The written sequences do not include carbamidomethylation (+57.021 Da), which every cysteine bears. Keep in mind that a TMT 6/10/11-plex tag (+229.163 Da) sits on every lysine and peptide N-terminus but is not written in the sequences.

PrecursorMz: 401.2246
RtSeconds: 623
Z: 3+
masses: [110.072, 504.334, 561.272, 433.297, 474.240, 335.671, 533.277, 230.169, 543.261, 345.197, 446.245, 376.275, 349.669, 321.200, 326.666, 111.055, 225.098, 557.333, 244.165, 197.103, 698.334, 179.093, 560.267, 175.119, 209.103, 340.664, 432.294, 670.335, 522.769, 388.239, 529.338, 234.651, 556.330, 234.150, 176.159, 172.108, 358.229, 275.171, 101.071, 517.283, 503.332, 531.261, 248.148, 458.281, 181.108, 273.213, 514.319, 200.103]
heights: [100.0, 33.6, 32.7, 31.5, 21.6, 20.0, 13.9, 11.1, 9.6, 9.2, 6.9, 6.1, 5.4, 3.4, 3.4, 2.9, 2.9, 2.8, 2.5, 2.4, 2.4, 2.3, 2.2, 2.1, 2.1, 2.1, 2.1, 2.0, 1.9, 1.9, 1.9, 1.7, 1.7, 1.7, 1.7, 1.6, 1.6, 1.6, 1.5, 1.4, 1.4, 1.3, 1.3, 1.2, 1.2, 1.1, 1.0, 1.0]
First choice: DESHAGK
Probability: 99%
Other candidates: none in contention
Modified residues: only the fixed ones
Molecular formula: C45[13C]8H86N12[15N]2O17
Mass error: +1.3 ppm
Explained intensity: 81%
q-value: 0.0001
Measured neutral mass: 1200.652 Da
Order not fixed by the main ion series: none
Fragment ions:
110.072  imm H
181.108  int. HA-CO
197.103  int. SH-CO
209.103  int. HA
225.098  int. SH
230.169  cleaved tag
321.200  y(4)++
340.664  b(4)-H2O++
345.197  b(1)
349.669  b(4)++
376.275  y(1)
433.297  y(2)
446.245  a(2)
474.240  b(2)
504.334  y(3)
533.277  a(3)
543.261  b(3)-H2O
561.272  b(3)
670.335  a(4)
698.334  b(4)

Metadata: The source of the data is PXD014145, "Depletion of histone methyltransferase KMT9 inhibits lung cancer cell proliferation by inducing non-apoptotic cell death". Biological source: Homo sapiens. Experimental condition: strain: A549; material: cells; time: 3 days after transfection; medium: DMEM with 10% fetal calf serum; mixed conditions: siControl and siKMT9alpha knock-down, 4 replicates each. Digest: trypsin. These are HCD spectra acquired on Q Exactive.